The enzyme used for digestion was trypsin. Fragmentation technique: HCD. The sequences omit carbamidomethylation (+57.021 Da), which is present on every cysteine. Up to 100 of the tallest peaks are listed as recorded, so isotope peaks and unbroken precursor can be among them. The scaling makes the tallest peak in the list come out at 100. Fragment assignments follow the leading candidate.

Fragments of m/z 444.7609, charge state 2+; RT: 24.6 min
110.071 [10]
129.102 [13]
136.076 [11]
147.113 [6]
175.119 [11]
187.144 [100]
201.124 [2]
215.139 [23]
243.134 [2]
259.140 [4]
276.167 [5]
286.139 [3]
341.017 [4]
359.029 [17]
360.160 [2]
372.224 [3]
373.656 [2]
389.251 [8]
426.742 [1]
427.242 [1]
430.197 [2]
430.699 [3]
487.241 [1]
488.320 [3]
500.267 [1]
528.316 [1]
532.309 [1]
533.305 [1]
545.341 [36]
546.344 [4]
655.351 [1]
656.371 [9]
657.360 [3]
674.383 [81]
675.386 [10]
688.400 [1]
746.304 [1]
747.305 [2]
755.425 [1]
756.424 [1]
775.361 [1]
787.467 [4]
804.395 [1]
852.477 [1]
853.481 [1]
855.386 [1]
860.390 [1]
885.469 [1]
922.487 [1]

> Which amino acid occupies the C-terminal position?
Arginine (R)

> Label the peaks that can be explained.
175.119  y1
187.144  a2
215.139  b2
243.134  internal-LE
259.140  y2-NH3
276.167  y2
286.139  internal-EGV
372.224  y3-NH3
389.251  y3
488.320  y4
500.267  b5
528.316  y5-NH3
545.341  y5
546.344  y5 13C
656.371  y6-H2O
657.360  y6-NH3
674.383  y6
675.386  y6 13C
787.467  y7

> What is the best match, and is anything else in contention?
TLEGVITR
ID confidence: 0.99

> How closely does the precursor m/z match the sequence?
Theory gives m/z 444.7611; the error is then -0.4 ppm.

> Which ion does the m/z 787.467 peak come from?
The peak at m/z 787.467 is assigned to y7, which represents the last 7 residues (LEGVITR), charge 1+.

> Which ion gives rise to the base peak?
The peak at m/z 187.144 is a2: the first 2 residues (TL), charge 1+, minus CO.

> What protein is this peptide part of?
DNA repair protein RAD50 (RAD50, Q92878), residues 113 to 120.